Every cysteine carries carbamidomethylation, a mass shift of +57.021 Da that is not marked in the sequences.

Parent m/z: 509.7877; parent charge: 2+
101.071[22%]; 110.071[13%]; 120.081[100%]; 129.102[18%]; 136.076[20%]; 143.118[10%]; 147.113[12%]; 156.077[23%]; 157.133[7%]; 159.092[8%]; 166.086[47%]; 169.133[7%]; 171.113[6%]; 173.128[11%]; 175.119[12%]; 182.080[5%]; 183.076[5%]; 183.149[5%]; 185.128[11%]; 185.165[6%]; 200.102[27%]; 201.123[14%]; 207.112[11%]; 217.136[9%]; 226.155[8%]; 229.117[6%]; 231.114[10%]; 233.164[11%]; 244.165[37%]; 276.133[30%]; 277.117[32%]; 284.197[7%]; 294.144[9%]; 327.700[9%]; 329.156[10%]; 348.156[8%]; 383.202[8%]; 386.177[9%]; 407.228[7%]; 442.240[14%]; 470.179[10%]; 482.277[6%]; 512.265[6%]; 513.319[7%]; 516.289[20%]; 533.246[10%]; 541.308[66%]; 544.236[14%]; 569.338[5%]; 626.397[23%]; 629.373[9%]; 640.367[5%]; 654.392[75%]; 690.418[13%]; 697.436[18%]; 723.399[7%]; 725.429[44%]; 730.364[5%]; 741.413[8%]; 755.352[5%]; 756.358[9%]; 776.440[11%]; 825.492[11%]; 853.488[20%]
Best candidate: RGDIVLAQF - 0.99
Formula: C46H75N13O13
Precursor mass error: +0.1 ppm
Intensity explained: 60%
Bonds covered: 6 of 8
Observed mass: 1017.561 Da
Termini: one end was not made by the enzyme
Residues the ladder does not order: R1-D3
Marked peaks:
101.071[22%] = imm(Q); 110.071[13%] = unassigned; 120.081[100%] = imm(F); 129.102[18%] = unassigned; 136.076[20%] = unassigned; 143.118[10%] = unassigned; 147.113[12%] = unassigned; 156.077[23%] = unassigned; 157.133[7%] = int(LA-CO); 159.092[8%] = unassigned; 166.086[47%] = y1; 169.133[7%] = unassigned; 171.113[6%] = unassigned; 173.128[11%] = unassigned; 175.119[12%] = unassigned; 182.080[5%] = unassigned; 183.076[5%] = unassigned; 183.149[5%] = unassigned; 185.128[11%] = int(LA); 185.165[6%] = unassigned; 200.102[27%] = int(AQ); 201.123[14%] = int(DI-CO); 207.112[11%] = unassigned; 217.136[9%] = unassigned; 226.155[8%] = unassigned; 229.117[6%] = int(DI); 231.114[10%] = unassigned; 233.164[11%] = unassigned; 244.165[37%] = unassigned; 276.133[30%] = y2-H2O; 277.117[32%] = y2-NH3; 284.197[7%] = int(VLA); 294.144[9%] = y2; 327.700[9%] = b6^2; 329.156[10%] = b3; 348.156[8%] = y3-NH3; 383.202[8%] = unassigned; 386.177[9%] = unassigned; 407.228[7%] = unassigned; 442.240[14%] = b4; 470.179[10%] = unassigned; 482.277[6%] = unassigned; 512.265[6%] = unassigned; 513.319[7%] = unassigned; 516.289[20%] = unassigned; 533.246[10%] = unassigned; 541.308[66%] = b5; 544.236[14%] = unassigned; 569.338[5%] = unassigned; 626.397[23%] = a6; 629.373[9%] = unassigned; 640.367[5%] = unassigned; 654.392[75%] = b6; 690.418[13%] = y6; 697.436[18%] = a7; 723.399[7%] = unassigned; 725.429[44%] = b7; 730.364[5%] = unassigned; 741.413[8%] = unassigned; 755.352[5%] = unassigned; 756.358[9%] = unassigned; 776.440[11%] = unassigned; 825.492[11%] = a8; 853.488[20%] = b8

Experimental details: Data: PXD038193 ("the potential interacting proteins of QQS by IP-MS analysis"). The sample was prepared from Arabidopsis thaliana. The proteins underwent trypsin digestion. Instrument = LTQ; fragmentation = HCD.